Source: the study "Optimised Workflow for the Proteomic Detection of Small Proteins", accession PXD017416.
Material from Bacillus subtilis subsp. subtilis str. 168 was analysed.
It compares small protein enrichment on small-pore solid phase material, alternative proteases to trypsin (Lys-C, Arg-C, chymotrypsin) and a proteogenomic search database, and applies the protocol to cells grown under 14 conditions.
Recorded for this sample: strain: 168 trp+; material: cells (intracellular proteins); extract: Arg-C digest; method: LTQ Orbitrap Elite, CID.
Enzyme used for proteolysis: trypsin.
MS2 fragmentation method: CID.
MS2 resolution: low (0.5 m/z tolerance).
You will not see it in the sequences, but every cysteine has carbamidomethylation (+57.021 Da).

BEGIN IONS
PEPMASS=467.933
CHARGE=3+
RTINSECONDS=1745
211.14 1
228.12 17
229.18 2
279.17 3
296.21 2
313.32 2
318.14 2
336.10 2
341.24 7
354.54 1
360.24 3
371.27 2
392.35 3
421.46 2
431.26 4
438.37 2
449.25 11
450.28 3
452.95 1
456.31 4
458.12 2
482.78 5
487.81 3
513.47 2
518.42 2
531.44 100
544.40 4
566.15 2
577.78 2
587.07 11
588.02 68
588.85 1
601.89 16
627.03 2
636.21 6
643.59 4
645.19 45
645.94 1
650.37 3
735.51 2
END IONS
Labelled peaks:
ion	m/z
b2	228.12
b3	341.24
y3	360.24
y4	431.26
b4	438.37
y8++	482.78
y9++	531.44
y5	544.40
y10++	588.02
y11++	645.19
Likeliest peptide: INIPYEKIANAR
Probability correct: 0.99
Modified residues: none
Monoisotopic mass: 1400.7776 Da
Explained intensity: 72%
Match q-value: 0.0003
Protein: Ribosome maturation factor RimP (rimP, P32726)
Protein positions: 140-151
Organism: Bacillus subtilis
Observed mass: 1400.777 Da
Order not fixed by the main ion series: Y5-K7, N10-R12